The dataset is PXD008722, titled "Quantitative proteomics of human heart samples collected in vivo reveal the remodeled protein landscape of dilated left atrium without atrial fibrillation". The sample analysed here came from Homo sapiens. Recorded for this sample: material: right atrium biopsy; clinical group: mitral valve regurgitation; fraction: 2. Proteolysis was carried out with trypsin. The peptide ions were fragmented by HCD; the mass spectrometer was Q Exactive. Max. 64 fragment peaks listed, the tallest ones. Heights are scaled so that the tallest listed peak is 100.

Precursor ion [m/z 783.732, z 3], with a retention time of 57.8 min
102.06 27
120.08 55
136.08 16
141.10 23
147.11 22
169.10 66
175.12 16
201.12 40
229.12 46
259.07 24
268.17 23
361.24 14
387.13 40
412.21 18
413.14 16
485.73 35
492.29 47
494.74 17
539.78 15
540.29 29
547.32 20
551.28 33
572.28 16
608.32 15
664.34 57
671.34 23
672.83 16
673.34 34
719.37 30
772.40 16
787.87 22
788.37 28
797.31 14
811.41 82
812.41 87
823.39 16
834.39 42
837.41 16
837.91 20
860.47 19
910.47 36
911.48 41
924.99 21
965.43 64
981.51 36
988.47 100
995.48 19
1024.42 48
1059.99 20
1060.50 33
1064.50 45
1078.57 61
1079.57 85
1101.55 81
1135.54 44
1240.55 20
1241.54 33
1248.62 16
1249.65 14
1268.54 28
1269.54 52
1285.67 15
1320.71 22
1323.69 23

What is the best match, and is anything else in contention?
  RSDNVVTSELLAVMDGDWTLK (confidence 0.99)

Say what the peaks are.
988.47 [b9], 1101.55 [b10], 965.43 [y8], 664.34 [y18(3+)], 1064.50 [y9], 1135.54 [y10], 834.39 [y7], 485.73 [b9-18(2+)], 551.28 [b10(2+)], 719.37 [y6], 102.06 [imm(E)], 671.34 [b6], 147.11 [y1], 547.32 [y4], 494.74 [b9(2+)], 1248.62 [y11], 572.28 [b5], 1285.67 [b12], 361.24 [y3]